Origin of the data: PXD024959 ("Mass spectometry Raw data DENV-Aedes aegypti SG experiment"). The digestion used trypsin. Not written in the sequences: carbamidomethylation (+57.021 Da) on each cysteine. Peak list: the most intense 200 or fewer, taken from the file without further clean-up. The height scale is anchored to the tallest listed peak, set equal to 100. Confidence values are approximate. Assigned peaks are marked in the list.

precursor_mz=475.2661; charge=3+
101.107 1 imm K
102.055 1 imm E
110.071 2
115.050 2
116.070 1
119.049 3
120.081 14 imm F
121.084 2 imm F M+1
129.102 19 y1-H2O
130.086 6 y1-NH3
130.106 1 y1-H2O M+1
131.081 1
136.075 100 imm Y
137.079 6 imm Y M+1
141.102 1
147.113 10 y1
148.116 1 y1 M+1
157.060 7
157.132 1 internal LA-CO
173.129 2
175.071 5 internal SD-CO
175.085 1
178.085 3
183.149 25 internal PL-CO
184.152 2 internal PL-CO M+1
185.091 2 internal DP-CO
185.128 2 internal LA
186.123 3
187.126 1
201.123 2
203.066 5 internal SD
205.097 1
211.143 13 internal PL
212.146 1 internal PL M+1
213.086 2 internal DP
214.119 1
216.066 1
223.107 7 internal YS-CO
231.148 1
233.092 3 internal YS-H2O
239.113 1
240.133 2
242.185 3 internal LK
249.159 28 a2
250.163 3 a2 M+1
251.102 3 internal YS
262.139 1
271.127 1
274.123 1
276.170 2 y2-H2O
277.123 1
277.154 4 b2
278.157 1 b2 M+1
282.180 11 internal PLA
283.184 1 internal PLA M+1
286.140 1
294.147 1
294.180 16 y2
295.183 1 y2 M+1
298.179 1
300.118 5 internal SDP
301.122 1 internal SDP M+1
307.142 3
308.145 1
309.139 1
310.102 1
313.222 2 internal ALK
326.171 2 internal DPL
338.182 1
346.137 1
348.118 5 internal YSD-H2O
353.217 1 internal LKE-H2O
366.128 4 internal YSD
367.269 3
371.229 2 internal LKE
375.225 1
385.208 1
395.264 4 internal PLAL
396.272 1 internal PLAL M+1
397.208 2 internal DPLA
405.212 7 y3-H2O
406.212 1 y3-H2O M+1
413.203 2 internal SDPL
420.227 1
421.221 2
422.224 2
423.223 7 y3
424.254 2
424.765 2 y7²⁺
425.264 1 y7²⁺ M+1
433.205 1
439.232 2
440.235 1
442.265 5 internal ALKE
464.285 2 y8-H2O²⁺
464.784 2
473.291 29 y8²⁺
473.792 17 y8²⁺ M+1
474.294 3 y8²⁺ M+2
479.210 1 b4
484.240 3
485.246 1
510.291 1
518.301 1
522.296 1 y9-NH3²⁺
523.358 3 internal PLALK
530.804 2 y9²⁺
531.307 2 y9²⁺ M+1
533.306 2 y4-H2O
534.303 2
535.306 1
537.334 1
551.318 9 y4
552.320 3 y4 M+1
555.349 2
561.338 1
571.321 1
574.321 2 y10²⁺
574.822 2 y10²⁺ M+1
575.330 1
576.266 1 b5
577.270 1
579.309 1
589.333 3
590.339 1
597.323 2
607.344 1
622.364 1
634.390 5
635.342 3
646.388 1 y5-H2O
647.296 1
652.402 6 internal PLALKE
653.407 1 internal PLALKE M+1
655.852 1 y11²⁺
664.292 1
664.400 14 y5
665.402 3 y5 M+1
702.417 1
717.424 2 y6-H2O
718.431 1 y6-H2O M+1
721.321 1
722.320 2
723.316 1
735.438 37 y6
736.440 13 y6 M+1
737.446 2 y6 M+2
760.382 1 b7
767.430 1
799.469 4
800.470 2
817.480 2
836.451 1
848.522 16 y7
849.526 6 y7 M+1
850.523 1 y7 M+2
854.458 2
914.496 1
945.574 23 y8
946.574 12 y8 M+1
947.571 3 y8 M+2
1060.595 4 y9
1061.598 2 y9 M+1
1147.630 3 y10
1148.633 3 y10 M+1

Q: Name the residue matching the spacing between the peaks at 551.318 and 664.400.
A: Measured gap 113.082 versus residue mass 113.084: a match to leucine or isoleucine (L/I).

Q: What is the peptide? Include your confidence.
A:
#1 IYSDPLALKEFK, probability 99%